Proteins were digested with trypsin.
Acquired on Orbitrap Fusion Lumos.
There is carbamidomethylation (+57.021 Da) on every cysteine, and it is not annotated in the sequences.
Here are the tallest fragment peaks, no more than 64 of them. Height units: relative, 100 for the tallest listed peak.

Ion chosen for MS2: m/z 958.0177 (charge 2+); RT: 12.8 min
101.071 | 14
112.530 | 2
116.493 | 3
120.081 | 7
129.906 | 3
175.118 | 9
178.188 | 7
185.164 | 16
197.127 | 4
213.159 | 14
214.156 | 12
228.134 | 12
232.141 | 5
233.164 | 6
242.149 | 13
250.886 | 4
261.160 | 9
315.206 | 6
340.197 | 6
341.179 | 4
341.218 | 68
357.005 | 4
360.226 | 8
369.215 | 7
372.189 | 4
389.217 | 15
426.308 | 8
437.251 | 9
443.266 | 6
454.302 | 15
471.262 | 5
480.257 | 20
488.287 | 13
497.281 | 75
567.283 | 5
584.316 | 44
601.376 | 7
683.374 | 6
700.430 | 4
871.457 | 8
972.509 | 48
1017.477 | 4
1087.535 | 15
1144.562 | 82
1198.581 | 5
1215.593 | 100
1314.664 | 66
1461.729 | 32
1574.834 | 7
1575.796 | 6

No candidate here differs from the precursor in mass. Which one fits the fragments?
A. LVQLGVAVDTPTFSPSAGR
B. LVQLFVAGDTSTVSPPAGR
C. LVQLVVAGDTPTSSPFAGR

B, which is LVQLFVAGDTSTVSPPAGR. b and y ion matches: 7 for A, 18 for B and 7 for C.

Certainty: almost certain, 99%
Peak annotations: 101.07 [imm Q]; 120.08 [imm F]; 175.12 [y1]; 185.16 [a2]; 213.16 [b2]; 214.16 [QL-CO internal]; 228.13 [VQ internal]; 232.14 [y2]; 233.16 [LF-CO internal]; 242.15 [QL internal]; 261.16 [LF internal]; 341.22 [b3]; 360.23 [LFV internal]; 389.22 [QLF internal]; 426.31 [a4]; 454.30 [b4]; 480.26 [y5-NH3]; 488.29 [VQLF internal]; 497.28 [y5]; 567.28 [y6-NH3]; 584.32 [y6]; 601.38 [b5]; 683.37 [y7]; 700.43 [b6]; 871.46 [y9]; 972.51 [y10]; 1087.54 [y11]; 1144.56 [y12]; 1198.58 [y13-NH3]; 1215.59 [y13]; 1314.66 [y14]; 1461.73 [y15]; 1574.83 [y16]